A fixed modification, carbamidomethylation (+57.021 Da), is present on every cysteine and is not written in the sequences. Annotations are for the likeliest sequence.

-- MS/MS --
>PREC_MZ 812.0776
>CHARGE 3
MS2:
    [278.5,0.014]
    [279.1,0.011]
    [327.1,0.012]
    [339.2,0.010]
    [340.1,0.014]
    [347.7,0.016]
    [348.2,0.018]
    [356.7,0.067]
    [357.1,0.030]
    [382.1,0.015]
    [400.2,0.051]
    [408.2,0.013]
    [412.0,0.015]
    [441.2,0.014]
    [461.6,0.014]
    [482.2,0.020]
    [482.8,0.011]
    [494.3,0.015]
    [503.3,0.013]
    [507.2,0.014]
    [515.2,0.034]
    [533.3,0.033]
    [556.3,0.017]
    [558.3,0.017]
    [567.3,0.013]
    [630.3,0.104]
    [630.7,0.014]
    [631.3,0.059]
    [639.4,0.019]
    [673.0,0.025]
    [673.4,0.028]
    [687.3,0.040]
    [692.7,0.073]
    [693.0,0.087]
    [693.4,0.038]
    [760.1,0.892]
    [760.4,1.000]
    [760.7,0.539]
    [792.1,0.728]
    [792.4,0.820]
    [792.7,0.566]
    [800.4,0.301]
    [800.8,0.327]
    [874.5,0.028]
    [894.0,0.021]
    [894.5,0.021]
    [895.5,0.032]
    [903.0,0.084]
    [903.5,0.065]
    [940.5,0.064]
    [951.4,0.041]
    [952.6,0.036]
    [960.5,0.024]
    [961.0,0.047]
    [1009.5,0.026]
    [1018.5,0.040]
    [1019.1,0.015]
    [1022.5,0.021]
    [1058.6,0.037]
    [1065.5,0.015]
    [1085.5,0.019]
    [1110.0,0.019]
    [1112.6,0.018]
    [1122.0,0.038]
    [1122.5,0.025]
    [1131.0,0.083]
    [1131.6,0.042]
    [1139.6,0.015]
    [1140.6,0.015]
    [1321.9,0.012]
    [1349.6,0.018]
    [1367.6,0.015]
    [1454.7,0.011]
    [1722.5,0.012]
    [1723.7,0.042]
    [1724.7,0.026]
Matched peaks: {"400.2": "y_3", "356.7": "y_5(2+)", "792.7": "y_14(2+)", "874.5": "y_15(2+)", "903.0": "y_16(2+)", "960.5": "y_17(2+)", "693.0": "y_18(3+)", "515.2": "b_4", "630.3": "b_5", "687.3": "b_6", "951.4": "b_8", "1022.5": "b_9", "1131.0": "b_20(2+)", "894.0": "y_16-H2O(2+)", "760.1": "b_14-H2O(2+)"}
Ranked matches:
* TQERDGYTAVQVSTGERRPQR - firm, 99%
Modifications: none; Formula: C99H164N36O36; Theoretical neutral mass: 2433.2109 Da; Precursor mass error: +0.0 ppm; Explained intensity: 30%; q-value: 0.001; Protein match: Large ribosomal subunit protein uL3 (rplC, A0A1E7YTU7); Location: 40-60; Neutral mass: 2433.211 Da; Order not fixed by the main ion series: T1-E3, V10-E16, P19-Q20

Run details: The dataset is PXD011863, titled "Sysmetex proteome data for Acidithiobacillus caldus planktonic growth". The sample material stems from Acidithiobacillus caldus. Part of a biomining project studying planktonic and mineral-attached (biofilm) cells of acidophilic bacteria during chalcopyrite bioleaching, alone or in combinations and inoculation orders. This dataset holds proteomes of planktonic Acidithiobacillus caldus cells. Recorded for this sample: material: planktonic cells. Digest: trypsin. Which instrument? LTQ Orbitrap Elite. Fragment m/z values are accurate only to about 0.5.